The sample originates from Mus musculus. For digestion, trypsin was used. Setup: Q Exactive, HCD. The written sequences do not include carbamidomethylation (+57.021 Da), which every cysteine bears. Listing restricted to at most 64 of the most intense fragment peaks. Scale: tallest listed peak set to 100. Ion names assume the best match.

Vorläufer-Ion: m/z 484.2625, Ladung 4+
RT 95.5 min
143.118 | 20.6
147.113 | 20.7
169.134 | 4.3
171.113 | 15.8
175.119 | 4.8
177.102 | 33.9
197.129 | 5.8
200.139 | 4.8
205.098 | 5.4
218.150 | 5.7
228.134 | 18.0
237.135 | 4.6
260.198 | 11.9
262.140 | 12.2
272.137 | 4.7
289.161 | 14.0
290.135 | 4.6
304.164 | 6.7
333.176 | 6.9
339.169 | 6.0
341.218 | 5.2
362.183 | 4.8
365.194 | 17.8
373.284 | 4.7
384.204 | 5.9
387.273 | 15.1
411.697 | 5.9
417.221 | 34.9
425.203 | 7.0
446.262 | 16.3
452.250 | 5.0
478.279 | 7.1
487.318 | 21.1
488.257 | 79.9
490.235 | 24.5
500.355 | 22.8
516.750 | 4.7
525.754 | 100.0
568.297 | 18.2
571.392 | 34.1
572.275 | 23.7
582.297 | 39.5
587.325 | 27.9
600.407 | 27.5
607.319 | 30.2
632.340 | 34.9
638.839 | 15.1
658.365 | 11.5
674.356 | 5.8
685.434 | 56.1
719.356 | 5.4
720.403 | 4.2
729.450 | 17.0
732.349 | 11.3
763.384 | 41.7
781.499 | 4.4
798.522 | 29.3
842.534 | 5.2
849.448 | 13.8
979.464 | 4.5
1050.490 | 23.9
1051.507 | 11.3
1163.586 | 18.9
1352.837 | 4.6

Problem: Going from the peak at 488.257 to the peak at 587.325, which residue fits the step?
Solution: Gap: 99.068 | Match: valine (V) | Residue mass: 99.068

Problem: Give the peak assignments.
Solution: internal-AV-CO = 143.118; internal-AV = 171.113; y1 = 175.119; y2-NH3 = 272.137; y2 = 289.161; y3 = 417.221; y4 = 488.257; b8 2+ = 490.235; b9-H2O 2+ = 516.750; b9 2+ = 525.754; b10 2+ = 582.297; y5 = 587.325; b11 2+ = 638.839; y6 = 658.365; b12 2+ = 674.356; b6 = 763.384; b8 = 979.464; b10 = 1163.586

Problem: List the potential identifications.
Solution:
1. DIHFLHSEALLAVAQNR - 99%
Probable second peptide in the scan: VQHLELELNLLK (3+, m/z 483.62): y1 = 147.113; b2 = 228.134; y2 = 260.198; b3 = 365.194; b4 = 478.279; y5 = 600.407; b5 = 607.319; b6 = 720.403; y6 = 729.450; y7 = 842.534; b7 = 849.448